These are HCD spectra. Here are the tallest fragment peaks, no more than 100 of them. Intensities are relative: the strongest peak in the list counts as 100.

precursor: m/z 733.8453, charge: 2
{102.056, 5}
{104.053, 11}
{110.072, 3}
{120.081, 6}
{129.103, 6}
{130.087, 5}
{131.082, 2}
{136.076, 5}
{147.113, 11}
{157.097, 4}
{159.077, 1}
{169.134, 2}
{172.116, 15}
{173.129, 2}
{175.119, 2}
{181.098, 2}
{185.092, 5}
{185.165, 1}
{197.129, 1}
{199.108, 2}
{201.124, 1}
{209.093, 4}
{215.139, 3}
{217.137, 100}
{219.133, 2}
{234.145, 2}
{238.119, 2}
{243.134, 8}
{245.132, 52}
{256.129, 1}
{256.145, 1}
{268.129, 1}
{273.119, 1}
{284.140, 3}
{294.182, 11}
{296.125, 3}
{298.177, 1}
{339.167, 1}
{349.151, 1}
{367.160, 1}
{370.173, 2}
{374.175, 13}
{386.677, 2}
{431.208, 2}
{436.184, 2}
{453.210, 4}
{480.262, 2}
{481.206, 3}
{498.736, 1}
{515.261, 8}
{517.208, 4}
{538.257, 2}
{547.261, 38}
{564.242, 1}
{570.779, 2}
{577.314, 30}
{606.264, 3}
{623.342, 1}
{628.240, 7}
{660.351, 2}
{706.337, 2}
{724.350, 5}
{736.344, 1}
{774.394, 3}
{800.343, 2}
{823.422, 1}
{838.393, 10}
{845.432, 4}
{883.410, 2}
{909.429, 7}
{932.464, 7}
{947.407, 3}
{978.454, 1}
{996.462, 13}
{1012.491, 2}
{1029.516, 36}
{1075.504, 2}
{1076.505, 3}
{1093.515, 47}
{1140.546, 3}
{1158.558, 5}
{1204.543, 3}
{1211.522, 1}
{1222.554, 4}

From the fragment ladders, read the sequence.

At charge 2+, a precursor m/z of 733.8453 gives a neutral mass of 1465.676 Da.

Here is the y series, read from the C-terminus and starting from water plus a proton (19.018):
y1 147.113: +128.095 = K
y2 294.182: +147.069 = F
y3 480.262: +186.080 = W
y4 577.314: +97.052 = P
y5 724.350: +147.036 = M(+15.99)
y6 838.393: +114.043 = N
y7 909.429: +71.036 = A
y8 996.462: +87.033 = S
y9 1093.515: +97.053 = P
y10 1222.554: +129.039 = E
Between the last y ion and the whole peptide (MH+): 244.13 = tentatively F + P, or L/I + M, order unknown

Reading the b ions from the N-terminus, with a proton (1.007) as the start:
b2 245.132: +244.125 = tentatively F + P, or L/I + M, order unknown
b3 374.175: +129.043 = E

What the steps support is [gap 244.125]EPSANM[+15.9949]PWFK; they leave the rest open.

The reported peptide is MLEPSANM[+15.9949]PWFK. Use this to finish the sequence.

244.125: ML, 244.125 by calculation
The whole peptide comes to 1465.673 Da, against 1465.676 measured.

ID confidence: 99%
Explained peaks:
E immonium 102.056
M immonium 104.053
F immonium 120.081
y1-H2O 129.103
y1-NH3 130.087
internal SA-CO 131.082
y1 147.113
internal PS-CO 157.097
internal SA 159.077
internal PS 185.092
internal LE-CO 215.139
a2 217.137
internal PSA-H2O 238.119
internal LE 243.134
b2 245.132
internal PSA 256.129
internal PW-CO 256.145
internal SAN 273.119
internal PW 284.140
y2 294.182
internal PSAN 370.173
b3 374.175
internal PWF 431.208
y3 480.262
y8++ 498.736
y9-CH4SO++ 515.261
internal PSANM[+15.9949] 517.208
y9-H2O++ 538.257
y9++ 547.261
y4 577.314
y5-CH4SO 660.351
y5 724.350
y6-CH4SO 774.394
y6 838.393
y7-CH4SO 845.432
y7 909.429
y8-CH4SO 932.464
y8-H2O 978.454
y8 996.462
y9-CH4SO 1029.516
y9-H2O 1075.504
y9-H2O isotope 1076.505
y9 1093.515
y10-CH4SO 1158.558
y10-H2O 1204.543
y10 1222.554